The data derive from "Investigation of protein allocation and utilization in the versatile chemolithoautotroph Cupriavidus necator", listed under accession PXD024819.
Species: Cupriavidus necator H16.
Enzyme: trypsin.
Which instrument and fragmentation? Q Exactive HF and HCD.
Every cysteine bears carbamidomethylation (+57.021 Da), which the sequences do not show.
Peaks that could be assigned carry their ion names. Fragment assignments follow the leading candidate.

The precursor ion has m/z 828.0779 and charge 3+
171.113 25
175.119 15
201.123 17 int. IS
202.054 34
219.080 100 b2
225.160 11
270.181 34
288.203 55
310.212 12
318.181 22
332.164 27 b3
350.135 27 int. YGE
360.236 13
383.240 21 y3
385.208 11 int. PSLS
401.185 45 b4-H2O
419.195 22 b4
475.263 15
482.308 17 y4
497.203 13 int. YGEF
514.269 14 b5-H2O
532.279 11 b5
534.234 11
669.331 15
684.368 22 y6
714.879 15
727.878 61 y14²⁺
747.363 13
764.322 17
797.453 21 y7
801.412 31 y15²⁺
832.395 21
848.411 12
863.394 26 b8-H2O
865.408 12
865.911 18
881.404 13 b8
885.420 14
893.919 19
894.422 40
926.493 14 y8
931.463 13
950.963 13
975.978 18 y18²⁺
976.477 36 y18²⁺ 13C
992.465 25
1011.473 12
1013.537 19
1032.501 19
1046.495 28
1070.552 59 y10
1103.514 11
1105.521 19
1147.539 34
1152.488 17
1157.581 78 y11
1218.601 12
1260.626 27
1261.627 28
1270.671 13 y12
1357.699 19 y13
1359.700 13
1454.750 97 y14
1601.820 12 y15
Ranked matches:
1) AM(+15.99)ISIYGEFPSLSGSELSDVHVK | 99%
Formula: C110H172N26O37S
Share of listed intensity explained: 54%
Observed mass: 2481.212 Da
Stretches of unproven order: A1-M2, Y6-E8, G14-S15, S18-D19, H21-K23